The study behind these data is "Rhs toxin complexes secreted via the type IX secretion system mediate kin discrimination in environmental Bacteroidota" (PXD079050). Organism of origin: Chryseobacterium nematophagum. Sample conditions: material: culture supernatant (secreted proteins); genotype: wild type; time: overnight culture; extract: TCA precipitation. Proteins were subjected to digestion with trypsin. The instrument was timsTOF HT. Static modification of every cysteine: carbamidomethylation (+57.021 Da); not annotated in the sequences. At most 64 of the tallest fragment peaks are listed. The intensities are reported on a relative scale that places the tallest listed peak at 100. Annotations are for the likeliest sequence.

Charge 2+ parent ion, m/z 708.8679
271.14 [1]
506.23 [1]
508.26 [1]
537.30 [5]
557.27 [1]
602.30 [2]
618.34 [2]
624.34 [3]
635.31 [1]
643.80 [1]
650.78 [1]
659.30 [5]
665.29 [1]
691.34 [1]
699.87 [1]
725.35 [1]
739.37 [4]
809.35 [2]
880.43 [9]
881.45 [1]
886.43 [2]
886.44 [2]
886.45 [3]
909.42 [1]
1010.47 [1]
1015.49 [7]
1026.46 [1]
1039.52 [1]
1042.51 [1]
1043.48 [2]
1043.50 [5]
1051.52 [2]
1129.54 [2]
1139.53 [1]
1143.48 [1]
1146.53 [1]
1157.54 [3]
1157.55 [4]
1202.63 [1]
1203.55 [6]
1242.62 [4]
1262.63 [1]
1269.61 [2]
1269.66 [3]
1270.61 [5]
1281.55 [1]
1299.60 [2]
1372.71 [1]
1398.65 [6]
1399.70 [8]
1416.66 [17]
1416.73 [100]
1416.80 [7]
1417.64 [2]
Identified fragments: 537.30 [y4], 1269.66 [y10], 618.34 [b5], 880.43 [b7], 1043.50 [b8], 1157.54 [b9], 1270.61 [b10], 635.31 [y5-NH3], 1026.46 [b8-NH3], 1139.53 [b9-H2O], 1129.54 [a9], 1242.62 [a10], 699.87 [precursor-H2O 2+], 1416.73 [precursor]
Matches:
* FTVNRFDYNIK | 0.99
Chemical formula: C66H97N17O18; Precursor mass error: +1.1 ppm; Intensity explained: 56%; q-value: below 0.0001; Order not fixed by the main ion series: T2-R5, F6-D7